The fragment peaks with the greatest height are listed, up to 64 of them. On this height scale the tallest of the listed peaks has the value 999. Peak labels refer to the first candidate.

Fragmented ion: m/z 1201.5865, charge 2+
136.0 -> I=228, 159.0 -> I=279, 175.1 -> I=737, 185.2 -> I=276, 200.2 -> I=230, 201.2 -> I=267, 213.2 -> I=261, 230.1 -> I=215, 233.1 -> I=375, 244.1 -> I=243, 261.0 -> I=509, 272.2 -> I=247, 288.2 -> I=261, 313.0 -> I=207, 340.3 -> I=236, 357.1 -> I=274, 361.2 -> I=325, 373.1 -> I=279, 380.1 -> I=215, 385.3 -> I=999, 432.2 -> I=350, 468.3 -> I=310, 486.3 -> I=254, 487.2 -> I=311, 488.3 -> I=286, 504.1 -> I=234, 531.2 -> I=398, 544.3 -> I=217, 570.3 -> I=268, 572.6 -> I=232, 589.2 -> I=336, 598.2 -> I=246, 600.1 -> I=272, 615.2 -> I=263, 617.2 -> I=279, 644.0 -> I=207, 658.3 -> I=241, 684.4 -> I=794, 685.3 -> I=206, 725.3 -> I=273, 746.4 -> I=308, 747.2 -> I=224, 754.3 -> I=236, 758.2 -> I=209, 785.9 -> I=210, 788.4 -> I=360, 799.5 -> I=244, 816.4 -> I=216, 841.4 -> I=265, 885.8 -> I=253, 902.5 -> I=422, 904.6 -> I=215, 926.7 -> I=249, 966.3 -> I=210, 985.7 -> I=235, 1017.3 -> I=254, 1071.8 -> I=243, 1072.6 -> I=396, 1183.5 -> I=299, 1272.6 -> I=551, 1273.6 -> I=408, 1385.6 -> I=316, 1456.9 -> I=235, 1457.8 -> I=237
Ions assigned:
175.1 y1
288.2 y2
385.3 y3
570.3 y5
684.4 y6
799.5 y7
1072.6 y9
1272.6 y11
1385.6 y12
1456.9 y13
785.9 y14++
1071.8 y19++
261.0 b2
504.1 b4
617.2 b5
746.4 b6
1017.3 b9
373.1 b3-NH3
486.3 b4-H2O
487.2 b4-NH3
816.4 b7-NH3
233.1 a2
1183.5 b11-H2O or y10-H2O
159.0 imm(W)
685.3 y6 13C
1273.6 y11 13C
1457.8 y13 13C
Top candidate: MEENLESIALAESWDNGKPIR, confident
Molecular formula: C103H164N28O36S | Bonds covered: 15 of 20 | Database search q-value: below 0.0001 | Observed mass: 2401.158 Da

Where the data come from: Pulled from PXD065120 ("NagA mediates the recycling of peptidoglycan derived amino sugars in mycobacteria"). The analysed material came from Mycolicibacterium smegmatis. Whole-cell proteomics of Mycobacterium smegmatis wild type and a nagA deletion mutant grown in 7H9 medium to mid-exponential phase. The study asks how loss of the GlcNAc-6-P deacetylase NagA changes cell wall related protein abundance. Sample details: material: whole cells; medium: Middlebrook 7H9; time: mid-exponential phase (OD600 0.8); genotype: nagA deletion mutant. Proteins were proteolysed with trypsin. These spectra were measured on Orbitrap Fusion. MS2 resolution: low (0.5 m/z tolerance).